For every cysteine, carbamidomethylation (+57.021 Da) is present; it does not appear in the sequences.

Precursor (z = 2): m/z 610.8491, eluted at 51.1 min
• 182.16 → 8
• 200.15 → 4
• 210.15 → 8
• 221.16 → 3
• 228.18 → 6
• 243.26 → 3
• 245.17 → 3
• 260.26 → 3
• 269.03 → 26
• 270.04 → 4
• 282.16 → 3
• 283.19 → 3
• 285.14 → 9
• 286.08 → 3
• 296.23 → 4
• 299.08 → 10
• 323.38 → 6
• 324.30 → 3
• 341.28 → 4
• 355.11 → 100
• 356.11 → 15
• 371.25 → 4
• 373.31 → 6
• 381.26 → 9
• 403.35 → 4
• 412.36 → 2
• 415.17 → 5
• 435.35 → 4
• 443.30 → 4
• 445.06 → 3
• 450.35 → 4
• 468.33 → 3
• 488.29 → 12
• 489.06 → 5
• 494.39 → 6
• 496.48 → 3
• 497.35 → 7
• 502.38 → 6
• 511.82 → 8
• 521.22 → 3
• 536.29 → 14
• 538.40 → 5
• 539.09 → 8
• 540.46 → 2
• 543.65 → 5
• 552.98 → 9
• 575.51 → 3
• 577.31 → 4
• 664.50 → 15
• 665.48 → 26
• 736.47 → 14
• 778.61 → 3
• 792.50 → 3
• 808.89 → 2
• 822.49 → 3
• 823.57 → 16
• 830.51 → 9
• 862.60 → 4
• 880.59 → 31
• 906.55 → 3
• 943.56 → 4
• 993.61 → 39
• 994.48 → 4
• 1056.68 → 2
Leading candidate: QVIGSAYEIIK, very high
Modified residues: none
Elemental formula: C56H93N13O17
Error: +2.0 ppm
Matched intensity: 41%
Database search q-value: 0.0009
Organism: Sus scrofa
Precursor neutral mass: 1219.684 Da
Fragment annotation: 200.15 = a2, 210.15 = b2-18, 228.18 = b2, 243.26 = y2-17, 260.26 = y2, 323.38 = b3-18, 341.28 = b3, 373.31 = y3, 381.26 = b4-17, 412.36 = y7^2, 468.33 = b5-17, 488.29 = y9-18^2, 497.35 = y9^2, 502.38 = y4, 665.48 = y5, 736.47 = y6, 823.57 = y7, 830.51 = b8-18, 862.60 = y8-18, 880.59 = y8, 943.56 = b9-18, 993.61 = y9, 994.48 = y9 M+1, 1056.68 = b10-18

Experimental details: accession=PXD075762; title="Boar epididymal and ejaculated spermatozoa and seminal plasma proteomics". Species sampled: Sus scrofa domesticus. SDS protein extraction, SDS-PAGE (4-20%) cut into 20 bands, in-gel digestion, C18 zip-tip cleanup; nanoLC (PepMap C18 50 cm, 90 min gradient) on LTQ Orbitrap Velos, positive DDA top-20 CID. Sample conditions: strain: Pietrain; material: epididymal spermatozoa; health: mature fertile; fraction: gel band 18; extract: SDS extraction, SDS-PAGE in-gel tryptic digest. Proteolysis: trypsin. Instrument: LTQ Orbitrap Velos, CID. Fragments were measured at unit resolution, so match them within 0.5 m/z.